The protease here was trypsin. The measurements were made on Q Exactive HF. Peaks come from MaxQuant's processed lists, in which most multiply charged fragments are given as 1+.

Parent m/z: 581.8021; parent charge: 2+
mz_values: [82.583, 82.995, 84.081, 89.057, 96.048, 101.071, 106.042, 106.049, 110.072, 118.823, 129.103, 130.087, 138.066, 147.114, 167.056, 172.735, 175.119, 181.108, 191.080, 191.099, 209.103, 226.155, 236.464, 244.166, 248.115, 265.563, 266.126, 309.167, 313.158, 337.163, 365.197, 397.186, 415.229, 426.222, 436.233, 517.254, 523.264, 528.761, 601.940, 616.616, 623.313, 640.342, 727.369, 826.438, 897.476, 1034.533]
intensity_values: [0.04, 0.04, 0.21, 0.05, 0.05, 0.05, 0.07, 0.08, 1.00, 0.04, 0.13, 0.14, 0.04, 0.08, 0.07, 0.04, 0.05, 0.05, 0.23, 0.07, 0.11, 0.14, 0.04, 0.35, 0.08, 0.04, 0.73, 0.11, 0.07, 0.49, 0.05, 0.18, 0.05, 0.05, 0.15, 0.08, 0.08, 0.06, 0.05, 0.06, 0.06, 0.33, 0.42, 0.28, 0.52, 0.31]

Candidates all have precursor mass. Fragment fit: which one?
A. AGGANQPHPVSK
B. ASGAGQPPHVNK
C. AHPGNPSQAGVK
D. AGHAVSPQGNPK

D = AGHAVSPQGNPK. Matched b and y ions stand at 2 for A, 1 for B, 2 for C and 12 for D.

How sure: almost certain
Fragment assignments: 110.072 -> immonium H; 266.126 -> b3; 897.476 -> y9; 337.163 -> b4; 727.369 -> y7; 244.166 -> y2; 640.342 -> y6; 1034.533 -> y10; 826.438 -> y8; 84.081 -> immonium K-17; 397.186 -> internal PQGN; 436.233 -> b5; 130.087 -> y1-17; 226.155 -> y2-18; 129.103 -> y1-18; 209.103 -> internal HA; 309.167 -> a4; 147.114 -> y1; 248.115 -> b3-18; 523.264 -> b6; 623.313 -> y6-17; 181.108 -> internal HA-28; 415.229 -> y4; 101.071 -> a2